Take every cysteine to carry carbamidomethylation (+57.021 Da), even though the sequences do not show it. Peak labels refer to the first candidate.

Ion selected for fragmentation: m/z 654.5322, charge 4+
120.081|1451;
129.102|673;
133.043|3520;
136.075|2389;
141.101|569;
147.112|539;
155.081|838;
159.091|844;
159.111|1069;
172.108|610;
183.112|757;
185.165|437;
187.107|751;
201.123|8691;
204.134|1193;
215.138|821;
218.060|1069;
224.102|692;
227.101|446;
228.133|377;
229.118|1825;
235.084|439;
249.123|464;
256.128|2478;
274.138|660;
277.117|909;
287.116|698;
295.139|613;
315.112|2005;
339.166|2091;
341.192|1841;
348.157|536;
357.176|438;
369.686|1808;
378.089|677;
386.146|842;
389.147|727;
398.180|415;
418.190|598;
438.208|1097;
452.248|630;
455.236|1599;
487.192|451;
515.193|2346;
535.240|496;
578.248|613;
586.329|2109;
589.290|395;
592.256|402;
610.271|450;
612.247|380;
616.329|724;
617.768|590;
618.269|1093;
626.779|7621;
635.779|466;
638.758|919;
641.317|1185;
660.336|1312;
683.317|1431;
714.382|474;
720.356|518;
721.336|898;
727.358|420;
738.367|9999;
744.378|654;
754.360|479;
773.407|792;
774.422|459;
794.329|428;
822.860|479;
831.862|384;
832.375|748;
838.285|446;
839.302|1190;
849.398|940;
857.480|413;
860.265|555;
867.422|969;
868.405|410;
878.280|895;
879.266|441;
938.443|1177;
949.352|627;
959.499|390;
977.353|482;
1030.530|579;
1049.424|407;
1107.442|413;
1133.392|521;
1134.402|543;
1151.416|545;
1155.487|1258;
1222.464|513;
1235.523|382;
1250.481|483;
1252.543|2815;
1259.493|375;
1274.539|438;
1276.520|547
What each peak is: none
Proposed peptide: none found
Measured neutral mass: 2614.100 Da

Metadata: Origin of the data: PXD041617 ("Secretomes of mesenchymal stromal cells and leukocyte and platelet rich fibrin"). The analysed material came from Homo sapiens. Sample conditions: material: L-PRF conditioned medium; extract: conditioned medium, 3 kDa ultrafiltration. Proteolytic enzyme: trypsin. Note that the data were acquired on LTQ Orbitrap Elite with HCD fragmentation.